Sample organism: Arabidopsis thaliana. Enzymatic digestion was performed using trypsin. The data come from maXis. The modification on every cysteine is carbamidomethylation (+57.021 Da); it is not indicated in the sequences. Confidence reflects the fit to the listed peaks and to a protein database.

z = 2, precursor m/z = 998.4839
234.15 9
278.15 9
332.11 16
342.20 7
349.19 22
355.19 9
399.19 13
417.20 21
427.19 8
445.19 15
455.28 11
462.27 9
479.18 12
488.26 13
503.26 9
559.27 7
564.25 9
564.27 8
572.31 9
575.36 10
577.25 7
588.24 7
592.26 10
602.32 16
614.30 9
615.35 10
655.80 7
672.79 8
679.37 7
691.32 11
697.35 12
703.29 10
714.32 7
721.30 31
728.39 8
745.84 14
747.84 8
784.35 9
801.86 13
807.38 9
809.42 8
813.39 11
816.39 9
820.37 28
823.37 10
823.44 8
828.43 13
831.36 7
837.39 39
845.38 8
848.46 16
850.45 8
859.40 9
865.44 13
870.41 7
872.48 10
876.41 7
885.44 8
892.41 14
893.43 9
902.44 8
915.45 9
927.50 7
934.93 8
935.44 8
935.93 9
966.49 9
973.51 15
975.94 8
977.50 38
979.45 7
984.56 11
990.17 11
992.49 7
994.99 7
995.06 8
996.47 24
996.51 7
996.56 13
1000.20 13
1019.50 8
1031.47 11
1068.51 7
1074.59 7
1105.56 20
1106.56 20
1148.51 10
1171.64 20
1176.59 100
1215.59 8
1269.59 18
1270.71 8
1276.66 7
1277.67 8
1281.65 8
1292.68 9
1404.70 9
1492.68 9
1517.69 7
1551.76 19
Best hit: ESDIFEVAQEDGTILAMK (prob. 99%)
PTMs: none
Chemical formula: C86H138N20O32S
Calculated mass: 1994.9507 Da
Mass error: +1.3 ppm
Share of listed intensity explained: 34%
Bond coverage: 12 of 17
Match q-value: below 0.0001
Observed mass: 1994.953 Da
Residues the ladder does not order: E1-D3, D11-T13, M17-K18
Annotated peaks: y11 at 1176.59, y9 at 977.50, b6 at 721.30, b7 at 820.37, y3 at 349.19, a4 at 417.20, y10 iso1 at 1106.56, y10 at 1105.56, y14 at 1551.76, b3 at 332.11, y8 at 848.46, b4 at 445.19, b10 at 1148.51, b5 at 592.26, y5 at 575.36, b6-H2O at 703.29, y13 at 1404.70, y2 at 278.15, y4 at 462.27, b4-H2O at 427.19